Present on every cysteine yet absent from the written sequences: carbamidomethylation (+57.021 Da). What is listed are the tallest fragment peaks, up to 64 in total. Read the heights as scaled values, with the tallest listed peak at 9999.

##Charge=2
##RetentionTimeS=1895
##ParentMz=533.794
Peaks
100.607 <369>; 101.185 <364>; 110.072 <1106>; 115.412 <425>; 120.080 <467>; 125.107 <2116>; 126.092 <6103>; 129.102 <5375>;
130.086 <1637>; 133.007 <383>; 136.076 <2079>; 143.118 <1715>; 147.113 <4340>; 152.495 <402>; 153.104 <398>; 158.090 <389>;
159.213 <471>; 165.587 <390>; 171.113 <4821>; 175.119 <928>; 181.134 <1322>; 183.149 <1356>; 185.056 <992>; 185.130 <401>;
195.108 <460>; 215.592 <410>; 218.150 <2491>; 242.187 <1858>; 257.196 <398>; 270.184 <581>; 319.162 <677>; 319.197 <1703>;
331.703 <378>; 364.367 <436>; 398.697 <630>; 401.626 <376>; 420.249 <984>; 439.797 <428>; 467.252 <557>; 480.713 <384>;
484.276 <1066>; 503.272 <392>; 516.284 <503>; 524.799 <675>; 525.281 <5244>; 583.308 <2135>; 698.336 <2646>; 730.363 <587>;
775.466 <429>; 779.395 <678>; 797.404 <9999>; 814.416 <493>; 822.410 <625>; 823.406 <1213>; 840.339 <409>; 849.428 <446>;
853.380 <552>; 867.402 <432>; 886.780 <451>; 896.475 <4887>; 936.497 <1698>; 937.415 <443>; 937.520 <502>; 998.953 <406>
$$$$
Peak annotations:
- 797.404: y7
- 129.102: y1-H2O
- 525.281: prec-NH3++
- 896.475: y8
- 171.113: b1
- 147.113: y1
- 698.336: y6
- 218.150: y2
- 583.308: y5
- 136.076: Imm-Y
- 242.187: a2
- 143.118: a1
- 319.197: y3
- 130.086: y1-NH3
- 484.276: b4
- 420.249: y4
- 779.395: y7-H2O
- 270.184: b2
- 467.252: b4-NH3
- 849.428: b7
Assignment: [+42.0106]-KVVDYTTAK (confidence 0.99)
PTMs: acetylation on the N-terminus; Chemical formula: C48H79N11O16; Matched intensity: 63%; Cleavages seen: 8 of 8; Neutral mass: 1065.573 Da; Order not fixed by the main ion series: none

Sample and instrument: Biological source: Homo sapiens. Proteins were cut into peptides with trypsin. MS/MS fragmentation: HCD.